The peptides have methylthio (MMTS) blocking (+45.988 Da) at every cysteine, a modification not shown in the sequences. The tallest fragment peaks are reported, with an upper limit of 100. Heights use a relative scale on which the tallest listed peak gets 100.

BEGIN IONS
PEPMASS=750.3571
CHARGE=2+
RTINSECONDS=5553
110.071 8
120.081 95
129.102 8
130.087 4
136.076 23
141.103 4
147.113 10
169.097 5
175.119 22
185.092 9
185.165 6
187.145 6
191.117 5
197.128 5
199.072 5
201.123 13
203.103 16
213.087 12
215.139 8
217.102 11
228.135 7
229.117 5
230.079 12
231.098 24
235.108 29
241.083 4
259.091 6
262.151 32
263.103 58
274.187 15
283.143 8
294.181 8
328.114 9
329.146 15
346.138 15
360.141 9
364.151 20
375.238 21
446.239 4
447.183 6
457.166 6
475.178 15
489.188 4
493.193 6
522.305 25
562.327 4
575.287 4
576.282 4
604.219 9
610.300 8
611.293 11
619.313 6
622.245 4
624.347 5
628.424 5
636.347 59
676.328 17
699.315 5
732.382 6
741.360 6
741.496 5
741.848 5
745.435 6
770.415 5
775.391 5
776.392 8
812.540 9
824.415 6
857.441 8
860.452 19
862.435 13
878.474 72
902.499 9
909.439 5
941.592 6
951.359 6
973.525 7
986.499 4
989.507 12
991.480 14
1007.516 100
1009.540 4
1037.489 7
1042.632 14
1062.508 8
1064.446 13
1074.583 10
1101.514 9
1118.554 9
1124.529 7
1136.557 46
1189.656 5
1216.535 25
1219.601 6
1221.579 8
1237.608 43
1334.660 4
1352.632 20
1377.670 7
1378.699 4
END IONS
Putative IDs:
* FDTEEELNFLSR (0.99)
PTMs: none | Chemical formula: C66H98N16O24 | Monoisotopic mass: 1498.6940 Da | Precursor mass error: +3.8 ppm | Intensity explained: 60% | Backbone bonds with an ion: 10 of 11 | Measured neutral mass: 1498.700 Da
Ion assignments: 1007.516 = y8, 120.081 = imm. F, 878.474 = y7, 636.347 = y5, 263.103 = b2, 1136.557 = y9, 1237.608 = y10, 262.151 = y2, 235.108 = a2, 522.305 = y4, 231.098 = internal-TE, 175.119 = y1, 375.238 = y3, 364.151 = b3, 1352.632 = y11, 203.103 = internal-TE-CO, 346.138 = b3-H2O, 475.178 = b4-H2O, 201.123 = internal-LS, 989.507 = y8-H2O, 213.087 = internal-TE-H2O, 360.141 = internal-TEE, 1118.554 = y9-H2O, 610.300 = y10-H2O++, 228.135 = internal-LN, 619.313 = y10++, 259.091 = internal-EE, 493.193 = b4, 1219.601 = y10-H2O, 741.848 = parent-NH3++, 241.083 = internal-EE-H2O
Likely co-fragmented peptide: NDVITVQTPAFAESVTEGDVR, charge 3, m/z 750.04; its peaks: 230.079 = b2, 274.187 = y2, 329.146 = b3, 446.239 = y4, 676.328 = y6, 775.391 = y7, 1062.508 = y10, 1377.670 = y13

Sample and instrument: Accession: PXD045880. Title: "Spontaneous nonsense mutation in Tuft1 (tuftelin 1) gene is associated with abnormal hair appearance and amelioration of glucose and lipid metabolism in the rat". Organism: Rattus norvegicus. Sample details: strain: BXH6 recombinant inbred; material: liver; genotype: wild type. The proteins had been digested by trypsin. The instrument was Orbitrap Exploris 480, and the fragmentation method was HCD.